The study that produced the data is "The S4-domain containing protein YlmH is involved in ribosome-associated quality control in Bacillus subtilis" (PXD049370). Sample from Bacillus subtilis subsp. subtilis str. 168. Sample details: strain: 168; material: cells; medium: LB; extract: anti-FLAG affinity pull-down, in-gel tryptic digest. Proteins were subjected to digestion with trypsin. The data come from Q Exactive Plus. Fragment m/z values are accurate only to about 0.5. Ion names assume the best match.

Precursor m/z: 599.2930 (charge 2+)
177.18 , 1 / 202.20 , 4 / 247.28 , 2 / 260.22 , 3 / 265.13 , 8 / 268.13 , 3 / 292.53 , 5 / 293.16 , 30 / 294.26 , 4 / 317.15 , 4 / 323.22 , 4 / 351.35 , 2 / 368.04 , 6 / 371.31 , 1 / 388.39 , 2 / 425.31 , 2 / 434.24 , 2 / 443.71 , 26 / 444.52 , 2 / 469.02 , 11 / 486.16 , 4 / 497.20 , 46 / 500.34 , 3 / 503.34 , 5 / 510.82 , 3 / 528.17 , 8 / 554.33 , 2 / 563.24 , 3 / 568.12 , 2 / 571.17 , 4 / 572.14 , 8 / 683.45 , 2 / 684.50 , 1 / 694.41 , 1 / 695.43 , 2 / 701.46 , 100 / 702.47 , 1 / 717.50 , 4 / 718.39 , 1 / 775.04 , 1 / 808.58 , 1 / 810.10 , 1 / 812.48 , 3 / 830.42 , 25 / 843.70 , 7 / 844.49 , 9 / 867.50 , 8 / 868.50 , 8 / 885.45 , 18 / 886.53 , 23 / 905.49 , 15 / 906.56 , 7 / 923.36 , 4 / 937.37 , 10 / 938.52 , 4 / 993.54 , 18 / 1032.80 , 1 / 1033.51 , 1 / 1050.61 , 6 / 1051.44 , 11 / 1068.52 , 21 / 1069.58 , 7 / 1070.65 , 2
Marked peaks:
388.39: y3+ +IQK
503.34: y4+ +D
701.46: y6+ +PT
351.35: y6++
830.42: y7+ +E
993.54: y8+ +Y
368.04: b3+ +GFY
497.20: b4+ +E
923.36: b8+
1051.44: b9+ +Q
486.16: y4-NH3+
683.45: y6-H2O+
812.48: y7-H2O+
905.49: b8-H2O+
469.02: a4+
684.50: y6-H2O+ 13C
702.47: y6+ 13C
906.56: b8-H2O+ 13C
Plausible peptides:
1. GFYEPTDIQK - 0.99
Modified residues: none; Formula: C55H80N12O18; Intensity explained: 49%; Bonds covered: 7 of 9; Specificity: one end was not made by the enzyme